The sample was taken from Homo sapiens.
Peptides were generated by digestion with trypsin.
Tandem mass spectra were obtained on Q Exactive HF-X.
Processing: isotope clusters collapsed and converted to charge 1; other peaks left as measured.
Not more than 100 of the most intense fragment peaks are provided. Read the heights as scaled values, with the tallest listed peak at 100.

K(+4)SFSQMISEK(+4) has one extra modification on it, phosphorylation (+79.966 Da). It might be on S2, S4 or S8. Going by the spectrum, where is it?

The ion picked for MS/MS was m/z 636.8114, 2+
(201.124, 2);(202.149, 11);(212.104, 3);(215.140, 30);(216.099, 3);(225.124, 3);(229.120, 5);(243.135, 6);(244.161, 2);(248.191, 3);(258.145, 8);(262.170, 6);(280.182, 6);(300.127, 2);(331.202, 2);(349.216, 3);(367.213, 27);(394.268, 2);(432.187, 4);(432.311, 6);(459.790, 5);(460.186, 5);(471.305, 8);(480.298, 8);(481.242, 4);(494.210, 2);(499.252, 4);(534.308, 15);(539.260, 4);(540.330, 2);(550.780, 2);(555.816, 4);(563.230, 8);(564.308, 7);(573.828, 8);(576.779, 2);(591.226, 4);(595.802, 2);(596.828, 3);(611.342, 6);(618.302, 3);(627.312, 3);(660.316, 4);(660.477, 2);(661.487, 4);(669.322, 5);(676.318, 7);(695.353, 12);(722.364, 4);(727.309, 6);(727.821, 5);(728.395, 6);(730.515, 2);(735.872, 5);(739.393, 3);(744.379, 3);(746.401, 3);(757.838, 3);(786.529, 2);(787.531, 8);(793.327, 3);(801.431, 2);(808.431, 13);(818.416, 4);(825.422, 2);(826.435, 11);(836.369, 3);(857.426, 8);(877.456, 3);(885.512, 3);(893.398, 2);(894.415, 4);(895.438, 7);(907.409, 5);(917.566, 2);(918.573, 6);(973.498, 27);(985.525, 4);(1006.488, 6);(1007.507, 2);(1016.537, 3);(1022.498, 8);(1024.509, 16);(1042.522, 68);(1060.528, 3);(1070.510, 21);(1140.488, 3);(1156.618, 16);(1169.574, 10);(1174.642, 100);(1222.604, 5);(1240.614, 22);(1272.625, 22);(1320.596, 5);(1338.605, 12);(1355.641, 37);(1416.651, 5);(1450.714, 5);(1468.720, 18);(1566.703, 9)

Site assignment: S2 (K(+4)S(ph)FSQMISEK(+4)). Placement on S2 fits b2 at 300.127, y7 at 826.435 and y8 at 973.498; placement on S4 does not. It is S2, and not S8, that fits y3 at 367.213, y4 at 480.298 and y8 at 973.498.

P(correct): 99%
Interpreted peaks: 280.182 = y2, 367.213 = y3, 480.298 = y4, 611.342 = y5, 739.393 = y6, 826.435 = y7, 973.498 = y8, 1140.488 = y9, 300.127 = b2, 793.327 = b6, 262.170 = y2-H2O, 722.364 = y6-NH3, 1042.522 = y9-H3PO4, 202.149 = b2-H3PO4, 349.216 = b3-H3PO4, 564.308 = b5-H3PO4, 695.353 = b6-H3PO4, 808.431 = b7-H3PO4, 1024.509 = b9-H3PO4, 1272.625 = prec, 494.210 = internal FSQM